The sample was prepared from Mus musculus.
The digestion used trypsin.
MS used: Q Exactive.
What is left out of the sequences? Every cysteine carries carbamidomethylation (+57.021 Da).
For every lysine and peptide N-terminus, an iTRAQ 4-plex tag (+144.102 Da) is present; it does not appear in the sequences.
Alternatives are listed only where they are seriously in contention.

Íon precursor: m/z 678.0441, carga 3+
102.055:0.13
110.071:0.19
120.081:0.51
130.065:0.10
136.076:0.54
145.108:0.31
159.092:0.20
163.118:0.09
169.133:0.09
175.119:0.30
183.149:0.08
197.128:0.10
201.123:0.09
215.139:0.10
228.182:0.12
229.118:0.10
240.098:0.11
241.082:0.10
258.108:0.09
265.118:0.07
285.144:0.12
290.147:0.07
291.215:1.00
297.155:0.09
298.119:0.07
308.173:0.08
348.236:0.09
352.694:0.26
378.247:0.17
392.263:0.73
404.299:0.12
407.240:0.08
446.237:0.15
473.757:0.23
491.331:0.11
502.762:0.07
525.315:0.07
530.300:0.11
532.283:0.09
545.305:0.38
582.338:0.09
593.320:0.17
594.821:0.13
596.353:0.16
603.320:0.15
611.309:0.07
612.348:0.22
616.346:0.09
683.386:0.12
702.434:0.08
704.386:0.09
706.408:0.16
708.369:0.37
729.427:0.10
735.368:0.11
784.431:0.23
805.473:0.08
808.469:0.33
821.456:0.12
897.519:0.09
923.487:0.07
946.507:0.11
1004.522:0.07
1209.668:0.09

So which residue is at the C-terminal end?
K, that is, lysine.

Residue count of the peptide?
Peptide length = 16 residues.

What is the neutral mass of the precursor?
2031.110 Da; that is (m/z − 1.00728) times 3.

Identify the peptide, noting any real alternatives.
DSVVYLNSLITSGFTK
Posterior probability: 0.99

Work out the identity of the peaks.
291.215 y1 | 392.263 y2 | 136.076 imm(Y) | 120.081 imm(F) | 545.305 b4 | 708.369 b5 | 145.108 cleaved tag | 784.431 y6 | 596.353 y4 | 446.237 b3 | 821.456 b6 | 683.386 y5 | 197.128 int. IT-H2O | 215.139 int. IT | 201.123 int. SL | 897.519 y7 | 1004.522 b8-H2O

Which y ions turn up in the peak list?
y1, y2, y4, y5, y6 and y7.

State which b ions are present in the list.
b3, b4, b5 and b6.